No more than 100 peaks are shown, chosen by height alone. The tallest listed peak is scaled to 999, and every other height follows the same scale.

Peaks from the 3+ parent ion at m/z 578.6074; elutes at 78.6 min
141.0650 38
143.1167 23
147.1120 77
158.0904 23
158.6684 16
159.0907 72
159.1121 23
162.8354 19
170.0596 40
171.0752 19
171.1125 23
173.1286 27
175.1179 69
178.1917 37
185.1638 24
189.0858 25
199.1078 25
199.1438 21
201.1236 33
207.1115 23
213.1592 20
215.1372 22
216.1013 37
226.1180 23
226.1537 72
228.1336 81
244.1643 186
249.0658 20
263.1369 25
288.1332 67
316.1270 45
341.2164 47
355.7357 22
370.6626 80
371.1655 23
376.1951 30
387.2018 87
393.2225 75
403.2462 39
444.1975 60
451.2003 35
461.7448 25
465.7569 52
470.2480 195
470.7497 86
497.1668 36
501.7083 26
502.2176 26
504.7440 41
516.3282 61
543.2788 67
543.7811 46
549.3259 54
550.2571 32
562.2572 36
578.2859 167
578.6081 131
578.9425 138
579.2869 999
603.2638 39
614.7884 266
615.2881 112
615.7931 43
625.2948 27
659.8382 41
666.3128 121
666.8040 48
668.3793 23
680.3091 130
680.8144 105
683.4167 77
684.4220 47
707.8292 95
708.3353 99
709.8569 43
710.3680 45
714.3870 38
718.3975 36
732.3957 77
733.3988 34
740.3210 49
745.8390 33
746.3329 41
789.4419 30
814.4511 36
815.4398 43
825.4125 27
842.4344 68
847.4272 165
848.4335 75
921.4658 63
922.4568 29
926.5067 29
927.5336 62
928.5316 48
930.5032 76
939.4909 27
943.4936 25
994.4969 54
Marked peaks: y1 +K (147.1120) | y2 +P (244.1643) | y5 +D(-h2o)MM (603.2638) | y6 +H (740.3210) | y6++ (370.6626) | y7++ +F (444.1975) | y8++ +D (501.7083) | b3 +RVF (403.2462) | b4 +I (516.3282) | b6 +TD (732.3957) | b7 +D (847.4272) | b8 +F (994.4969) | b10++ +HD(-h2o) (614.7884) | b11++ +M (680.3091) | b12++ +M (745.8390) | y2-H2O (226.1537) | b6-H2O (714.3870) | precursor+++ (578.6081) | y6++ M+1 (371.1655) | precursor+++ M+1 (578.9425) | b10++ M+1 (615.2881) | b10++ M+2 (615.7931) | b11++ M+1 (680.8144) | b6 M+1 (733.3988) | b7 M+1 (848.4335)
Peptide matches:
1. RVFITDDFHD(-h2o)MMPK (fairly high)
Share of listed intensity explained: 33% | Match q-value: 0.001 | Source protein: Endoplasmin (HSP90B1, P14625) | Position in protein: 415-428 | Precursor neutral mass: 1732.800 Da

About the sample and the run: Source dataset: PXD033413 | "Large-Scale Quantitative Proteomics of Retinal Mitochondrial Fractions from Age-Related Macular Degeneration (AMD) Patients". Sample source (organism): Homo sapiens. Conditions of this sample: material: retinal pigment epithelium, organelle-enriched fraction; clinical group: early AMD (Minnesota Grading System stage 2). The digest was prepared with trypsin. MS used: Orbitrap Fusion Lumos.